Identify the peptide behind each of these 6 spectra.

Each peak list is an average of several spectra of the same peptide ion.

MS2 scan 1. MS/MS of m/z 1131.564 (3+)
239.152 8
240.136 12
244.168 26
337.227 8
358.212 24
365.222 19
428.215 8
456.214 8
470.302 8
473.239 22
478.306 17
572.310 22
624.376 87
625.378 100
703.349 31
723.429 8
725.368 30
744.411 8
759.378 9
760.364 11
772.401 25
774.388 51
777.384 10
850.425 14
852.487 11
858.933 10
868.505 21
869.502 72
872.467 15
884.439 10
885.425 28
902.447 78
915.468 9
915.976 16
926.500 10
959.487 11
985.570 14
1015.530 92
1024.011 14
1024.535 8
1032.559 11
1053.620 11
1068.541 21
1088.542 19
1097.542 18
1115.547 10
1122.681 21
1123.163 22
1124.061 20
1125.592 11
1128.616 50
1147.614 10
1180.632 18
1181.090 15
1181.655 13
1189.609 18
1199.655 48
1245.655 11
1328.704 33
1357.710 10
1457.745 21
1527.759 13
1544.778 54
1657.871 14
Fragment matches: y9 (1015.530), y8 (902.447), y14 (1544.778), y7 (774.388), y10 (1128.616), y11 (1199.655), y12 (1328.704), y6 (703.349), y8-NH3 (885.425), y2 (244.168), b13-H2O++ (772.401), y3 (358.212), y5 (572.310), y4 (473.239), y13 (1457.745), b20-H2O++ (1124.061), b19-H2O++ (1088.542), b21++ (1189.609), b19++ (1097.542), b16-H2O++ (915.976), b21-NH3++ (1181.090), b18-H2O++ (1024.011), y15 (1657.871), y11-H2O (1181.655), y14-NH3 (1527.759), b2-NH3 (240.136), b17-H2O++ (959.487), b6-NH3 (760.364), y8-H2O (884.439), b6 (777.384), b9 (1147.614), b11-H2O (1357.710), b6-H2O (759.378), y4-NH3 (456.214), b2-H2O (239.152)
Putative IDs:
1. QKEDLYKELN[+0.9840]LADSSLSEEALIQAMVDNPK, probability 99%
Species: Escherichia coli

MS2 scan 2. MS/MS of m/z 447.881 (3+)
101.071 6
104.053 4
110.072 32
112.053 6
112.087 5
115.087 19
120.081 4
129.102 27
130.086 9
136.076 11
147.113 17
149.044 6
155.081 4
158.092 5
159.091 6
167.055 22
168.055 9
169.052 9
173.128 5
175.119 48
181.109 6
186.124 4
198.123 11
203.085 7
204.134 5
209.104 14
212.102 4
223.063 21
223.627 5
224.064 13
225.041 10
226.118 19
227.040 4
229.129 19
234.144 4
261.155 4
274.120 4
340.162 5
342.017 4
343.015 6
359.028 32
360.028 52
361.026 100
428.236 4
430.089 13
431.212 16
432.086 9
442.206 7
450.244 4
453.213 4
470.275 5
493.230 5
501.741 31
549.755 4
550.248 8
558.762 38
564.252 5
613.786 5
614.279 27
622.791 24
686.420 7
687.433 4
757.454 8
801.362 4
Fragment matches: y1 (175.119), y9++ (558.762), y8++ (501.741), y10++ (622.791), b2 (226.118), a2 (198.123), y9-NH3++ (550.248), precursor-NH3+++ (442.206), imm(Q) (101.071), imm(W) (159.091), y1-NH3 (158.092), y3++ (223.627), y10-H2O++ (613.786), b3 (340.162), imm(R-NH3) (112.087), y8-NH3++ (493.230), y7++ (453.213), y6-NH3 (801.362), y9-H2O++ (549.755), y3-H2O (428.236)
Putative IDs:
1. PQNPSWADRDR, probability 99%
Species: Escherichia coli

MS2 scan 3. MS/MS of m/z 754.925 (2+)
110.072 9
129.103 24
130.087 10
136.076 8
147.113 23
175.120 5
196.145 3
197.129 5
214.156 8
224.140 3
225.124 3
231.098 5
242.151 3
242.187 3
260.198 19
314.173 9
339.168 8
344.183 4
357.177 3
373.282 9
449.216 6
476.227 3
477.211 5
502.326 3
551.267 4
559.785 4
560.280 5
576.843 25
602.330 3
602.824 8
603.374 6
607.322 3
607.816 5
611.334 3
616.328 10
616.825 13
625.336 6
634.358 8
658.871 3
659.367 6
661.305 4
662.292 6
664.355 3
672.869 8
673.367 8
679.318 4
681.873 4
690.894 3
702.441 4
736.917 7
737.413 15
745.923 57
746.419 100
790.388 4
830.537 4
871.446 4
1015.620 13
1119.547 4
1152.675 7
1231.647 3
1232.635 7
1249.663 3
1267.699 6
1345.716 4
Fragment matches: precursor-NH3++ (746.419), precursor-H2O++ (745.923), y10++ (576.843), y1-H2O (129.103), y1 (147.113), y2 (260.198), b11-NH3++ (616.825), y9 (1015.620), b11-H2O++ (616.328), y1-NH3 (130.087), imm(H) (110.072), y3 (373.282), y11++ (634.358), a2 (214.156), b12-NH3++ (673.367), b3-H2O (339.168), b12-H2O++ (672.869), b11-NH3 (1232.635), y10 (1152.675), b11++ (625.336), b6-NH3 (662.292), y11 (1267.699), y5 (603.374), b4-NH3 (477.211), internal-TE (231.098), b10-NH3++ (560.280), b12-NH3 (1345.716), b6 (679.318), b10-NH3 (1119.547), b12++ (681.873), internal-TEL (344.183), b5 (551.267), y7 (830.537), b7-NH3 (790.388), y6 (702.441), b6-H2O (661.305), b10-H2O++ (559.785), b2 (242.151), y2-H2O (242.187), y12++ (690.894), b2-H2O (224.140), b3 (357.177), b2-NH3 (225.124), b4-H2O (476.227), b11 (1249.663), b11-H2O (1231.647), y4 (502.326)
Putative IDs:
1. QLDHGQKVTELLK, probability 99%
Species: Escherichia coli

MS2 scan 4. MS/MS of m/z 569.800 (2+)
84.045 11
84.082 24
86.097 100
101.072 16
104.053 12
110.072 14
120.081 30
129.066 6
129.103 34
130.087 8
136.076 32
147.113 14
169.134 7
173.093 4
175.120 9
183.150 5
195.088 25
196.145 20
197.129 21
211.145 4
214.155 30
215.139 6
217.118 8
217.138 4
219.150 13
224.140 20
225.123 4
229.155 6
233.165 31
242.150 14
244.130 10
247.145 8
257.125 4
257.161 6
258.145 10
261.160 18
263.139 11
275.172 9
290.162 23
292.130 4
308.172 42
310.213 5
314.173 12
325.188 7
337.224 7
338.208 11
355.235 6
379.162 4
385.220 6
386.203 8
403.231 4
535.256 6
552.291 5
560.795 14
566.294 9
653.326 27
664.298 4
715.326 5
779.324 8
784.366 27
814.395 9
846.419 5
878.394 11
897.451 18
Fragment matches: imm(L/I) (86.097), y1-H2O (129.103), imm(Y) (136.076), a2 (214.155), y6 (784.366), y5 (653.326), imm(K-NH3) (84.082), b2-H2O (224.140), y7 (897.451), a1 (101.072), y1 (147.113), b2 (242.150), precursor-H2O++ (560.795), imm(M) (104.053), b3-NH3 (338.208), imm(Q-NH3) (84.045), y2-NH3 (258.145), y2 (275.172), y4 (566.294), y3-NH3 (386.203), y1-NH3 (130.087), b3-H2O (337.224), y2-H2O (257.161), y3-H2O (385.220), b3 (355.235), b7-H2O (846.419), internal-YQ (292.130), b2-NH3 (225.123), internal-SYQ (379.162), y3 (403.231), internal-QQ (257.125)
Putative IDs:
1. QLIMSYQQK, probability 99%

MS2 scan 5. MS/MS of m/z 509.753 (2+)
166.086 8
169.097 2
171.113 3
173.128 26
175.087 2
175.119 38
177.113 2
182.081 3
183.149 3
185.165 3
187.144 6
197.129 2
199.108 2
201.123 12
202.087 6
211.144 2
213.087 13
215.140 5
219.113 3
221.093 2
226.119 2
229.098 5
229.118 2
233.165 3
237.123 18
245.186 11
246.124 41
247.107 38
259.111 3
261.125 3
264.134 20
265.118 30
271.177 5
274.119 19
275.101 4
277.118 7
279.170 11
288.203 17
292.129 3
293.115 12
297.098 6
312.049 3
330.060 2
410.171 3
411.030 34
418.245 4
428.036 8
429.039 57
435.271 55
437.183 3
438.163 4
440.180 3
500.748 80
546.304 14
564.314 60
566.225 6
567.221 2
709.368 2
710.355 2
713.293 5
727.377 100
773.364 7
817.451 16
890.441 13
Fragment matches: y5 (727.377), precursor-H2O++ (500.748), y4 (564.314), y3 (435.271), y1 (175.119), internal-YE-CO (265.118), a2 (264.134), b2-H2O (274.119), y2 (288.203), y4-H2O (546.304), y6 (890.441), internal-YE (293.115), internal-EF (277.118), b4-H2O (566.225), b5-H2O (713.293), y2-NH3 (271.177), b3-NH3 (438.163), b2-NH3 (275.101), y3-NH3 (418.245), b2 (292.129), b3-H2O (437.183), internal-YEF (440.180), internal-EF-H2O (259.111), y5-NH3 (710.355), b4-H2O iso1 (567.221), y5-H2O (709.368)
Putative IDs:
1. QYYEFLR, probability 99%

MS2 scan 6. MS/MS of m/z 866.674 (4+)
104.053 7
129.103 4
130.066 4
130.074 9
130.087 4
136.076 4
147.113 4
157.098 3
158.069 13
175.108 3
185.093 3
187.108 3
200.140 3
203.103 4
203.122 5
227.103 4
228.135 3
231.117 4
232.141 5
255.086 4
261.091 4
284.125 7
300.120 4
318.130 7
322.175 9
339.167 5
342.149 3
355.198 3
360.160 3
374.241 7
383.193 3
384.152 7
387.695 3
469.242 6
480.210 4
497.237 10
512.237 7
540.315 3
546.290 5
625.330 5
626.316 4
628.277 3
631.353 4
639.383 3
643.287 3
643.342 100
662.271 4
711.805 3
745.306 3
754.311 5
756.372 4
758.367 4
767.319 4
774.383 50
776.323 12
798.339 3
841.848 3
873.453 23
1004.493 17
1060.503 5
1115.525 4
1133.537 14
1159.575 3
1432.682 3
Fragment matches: y2 (232.141), b3-NH3 (339.167), y10 (1060.503), y6 (631.353), imm(Y) (136.076), b2 (228.135), a2 (200.140), y11 (1159.575), b5 (540.315), b6 (639.383), y13 (1432.682)
Putative IDs:
1. QVQLAVTNNDENSTYLIQSWVENADGVKDGR, probability 90%

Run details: Species: Escherichia coli. Fragmentation used: HCD.